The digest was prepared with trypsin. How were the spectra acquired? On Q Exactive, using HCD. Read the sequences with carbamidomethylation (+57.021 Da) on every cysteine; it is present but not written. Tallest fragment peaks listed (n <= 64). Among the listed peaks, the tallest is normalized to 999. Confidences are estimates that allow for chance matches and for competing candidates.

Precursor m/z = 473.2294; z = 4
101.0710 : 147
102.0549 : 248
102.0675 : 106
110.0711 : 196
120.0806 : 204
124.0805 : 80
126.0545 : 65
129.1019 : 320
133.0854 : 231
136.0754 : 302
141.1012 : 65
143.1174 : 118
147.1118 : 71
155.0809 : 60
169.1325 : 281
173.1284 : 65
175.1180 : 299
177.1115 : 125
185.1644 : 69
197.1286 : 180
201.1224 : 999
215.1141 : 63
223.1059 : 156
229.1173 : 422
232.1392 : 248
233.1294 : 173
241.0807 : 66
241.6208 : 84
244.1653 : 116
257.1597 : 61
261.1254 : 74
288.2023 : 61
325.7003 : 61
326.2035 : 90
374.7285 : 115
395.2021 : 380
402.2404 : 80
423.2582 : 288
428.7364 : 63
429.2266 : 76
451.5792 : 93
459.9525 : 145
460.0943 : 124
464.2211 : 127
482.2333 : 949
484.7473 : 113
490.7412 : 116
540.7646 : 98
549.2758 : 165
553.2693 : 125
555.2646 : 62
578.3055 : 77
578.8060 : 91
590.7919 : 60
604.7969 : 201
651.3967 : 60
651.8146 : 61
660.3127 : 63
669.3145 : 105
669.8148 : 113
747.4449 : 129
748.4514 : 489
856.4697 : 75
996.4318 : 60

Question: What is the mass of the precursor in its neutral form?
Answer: Neutral mass: 1888.888 Da; formula: (m/z − 1.00728) × 4.

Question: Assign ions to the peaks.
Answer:
101.07	imm. Q
102.05	imm. E
110.07	imm. H
136.08	imm. Y
175.12	y1
201.12	a2
215.11	y2-NH3
229.12	b2
232.14	y2
241.62	y4²⁺
257.16	internal KQ
395.20	y3
464.22	y4-H2O
482.23	y4
540.76	b9²⁺
553.27	y5
604.80	b10²⁺
660.31	b11-H2O²⁺
669.31	b11²⁺
669.81	b11²⁺ isotope

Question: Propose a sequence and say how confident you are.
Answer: DIIDKQHTEQEASYGR (prob. 0.99)

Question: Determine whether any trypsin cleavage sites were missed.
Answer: 1 found, after K5.

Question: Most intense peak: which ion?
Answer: m/z 201.1224 corresponds to a2, i.e. the first 2 residues (DI), charge 1+, minus CO.

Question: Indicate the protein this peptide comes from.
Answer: Unconventional myosin-Id (MYO1D, O94832), residues 325 to 340.

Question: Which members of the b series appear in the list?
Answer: b2, b9, b10 and b11.